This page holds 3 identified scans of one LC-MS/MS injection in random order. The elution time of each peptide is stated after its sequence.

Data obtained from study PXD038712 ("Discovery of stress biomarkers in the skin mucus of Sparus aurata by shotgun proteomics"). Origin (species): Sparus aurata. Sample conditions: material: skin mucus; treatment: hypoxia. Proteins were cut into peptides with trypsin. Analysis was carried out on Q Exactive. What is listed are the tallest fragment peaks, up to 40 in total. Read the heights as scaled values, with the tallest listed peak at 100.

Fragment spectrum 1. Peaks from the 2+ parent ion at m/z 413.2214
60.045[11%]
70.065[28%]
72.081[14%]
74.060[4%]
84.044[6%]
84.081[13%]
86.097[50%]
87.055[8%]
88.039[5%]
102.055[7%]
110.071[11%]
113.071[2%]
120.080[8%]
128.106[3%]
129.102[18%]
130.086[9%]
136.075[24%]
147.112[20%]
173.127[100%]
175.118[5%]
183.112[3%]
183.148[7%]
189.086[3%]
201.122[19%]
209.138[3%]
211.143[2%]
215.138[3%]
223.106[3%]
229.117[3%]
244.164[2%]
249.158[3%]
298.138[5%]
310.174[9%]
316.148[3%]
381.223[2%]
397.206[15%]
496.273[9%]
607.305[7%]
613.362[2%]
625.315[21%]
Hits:
1. SLEVSYK | confident, 99%
Marked peaks:
60.045[11%] a1
70.065[28%] n/a
72.081[14%] V immonium
74.060[4%] n/a
84.044[6%] E-18 immonium
84.081[13%] K-17 immonium
86.097[50%] L/I immonium
87.055[8%] n/a
88.039[5%] n/a
102.055[7%] E immonium
110.071[11%] n/a
113.071[2%] n/a
120.080[8%] n/a
128.106[3%] n/a
129.102[18%] y1-18
130.086[9%] y1-17
136.075[24%] Y immonium
147.112[20%] y1
173.127[100%] a2
175.118[5%] n/a
183.112[3%] b2-18
183.148[7%] n/a
189.086[3%] n/a
201.122[19%] b2
209.138[3%] n/a
211.143[2%] n/a
215.138[3%] n/a
223.106[3%] n/a
229.117[3%] internal-EV
244.164[2%] n/a
249.158[3%] n/a
298.138[5%] internal-EVS-18
310.174[9%] y2
316.148[3%] internal-EVS
381.223[2%] n/a
397.206[15%] y3
496.273[9%] y4
607.305[7%] y5-18
613.362[2%] n/a
625.315[21%] y5
RT (min): 33.2

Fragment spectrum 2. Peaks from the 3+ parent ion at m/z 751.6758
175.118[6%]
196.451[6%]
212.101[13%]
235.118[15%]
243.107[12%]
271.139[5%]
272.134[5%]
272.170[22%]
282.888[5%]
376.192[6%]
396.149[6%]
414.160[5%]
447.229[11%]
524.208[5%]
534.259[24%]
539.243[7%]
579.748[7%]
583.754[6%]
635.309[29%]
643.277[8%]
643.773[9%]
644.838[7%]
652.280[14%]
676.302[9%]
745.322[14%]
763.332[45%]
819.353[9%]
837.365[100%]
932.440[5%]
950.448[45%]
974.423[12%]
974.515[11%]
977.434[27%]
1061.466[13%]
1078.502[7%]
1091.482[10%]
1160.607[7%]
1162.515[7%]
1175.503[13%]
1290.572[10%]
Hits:
1. HPPTQDSPNSNQLSDTSASNR | confident, 99%
Marked peaks:
175.118[6%] y1
196.451[6%] n/a
212.101[13%] internal-PN
235.118[15%] b2
243.107[12%] internal-NQ
271.139[5%] n/a
272.134[5%] y2-17
272.170[22%] n/a
282.888[5%] n/a
376.192[6%] y3
396.149[6%] n/a
414.160[5%] internal-DSPN
447.229[11%] y4
524.208[5%] n/a
534.259[24%] y5
539.243[7%] internal-PPTQD
579.748[7%] n/a
583.754[6%] n/a
635.309[29%] y6
643.277[8%] b12-18^2+
643.773[9%] b12-17^2+
644.838[7%] n/a
652.280[14%] b12^2+
676.302[9%] b6
745.322[14%] b7-18
763.332[45%] b7
819.353[9%] y8-18
837.365[100%] y8
932.440[5%] y9-18
950.448[45%] y9
974.423[12%] b9
974.515[11%] n/a
977.434[27%] n/a
1061.466[13%] b10
1078.502[7%] y10
1091.482[10%] n/a
1160.607[7%] n/a
1162.515[7%] n/a
1175.503[13%] b11
1290.572[10%] n/a
RT (min): 25.2

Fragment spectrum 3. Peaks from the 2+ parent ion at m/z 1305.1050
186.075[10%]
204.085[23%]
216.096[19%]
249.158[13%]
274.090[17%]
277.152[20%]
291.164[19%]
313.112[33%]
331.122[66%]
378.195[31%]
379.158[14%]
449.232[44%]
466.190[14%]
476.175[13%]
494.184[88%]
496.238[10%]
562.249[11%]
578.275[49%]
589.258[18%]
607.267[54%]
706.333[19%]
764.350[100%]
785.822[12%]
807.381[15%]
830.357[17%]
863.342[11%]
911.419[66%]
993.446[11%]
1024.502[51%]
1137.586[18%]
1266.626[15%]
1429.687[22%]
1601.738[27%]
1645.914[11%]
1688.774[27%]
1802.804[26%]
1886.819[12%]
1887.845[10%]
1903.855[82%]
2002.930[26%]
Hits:
1. DSQYLVTNSGDYEILFWEASSGK | confident, 99%
Marked peaks:
186.075[10%] n/a
204.085[23%] n/a
216.096[19%] internal-SQ
249.158[13%] internal-YL-28
274.090[17%] n/a
277.152[20%] internal-YL
291.164[19%] y3
313.112[33%] b3-18
331.122[66%] b3
378.195[31%] y4
379.158[14%] internal-SQY
449.232[44%] y5
466.190[14%] a4
476.175[13%] b4-18
494.184[88%] b4
496.238[10%] n/a
562.249[11%] n/a
578.275[49%] y6
589.258[18%] b5-18
607.267[54%] b5
706.333[19%] b6
764.350[100%] y7
785.822[12%] n/a
807.381[15%] b7
830.357[17%] n/a
863.342[11%] n/a
911.419[66%] y8
993.446[11%] y18-17^2+
1024.502[51%] y9
1137.586[18%] y10
1266.626[15%] y11
1429.687[22%] y12
1601.738[27%] y14
1645.914[11%] n/a
1688.774[27%] y15
1802.804[26%] y16
1886.819[12%] y17-17
1887.845[10%] n/a
1903.855[82%] y17
2002.930[26%] y18
RT (min): 146.2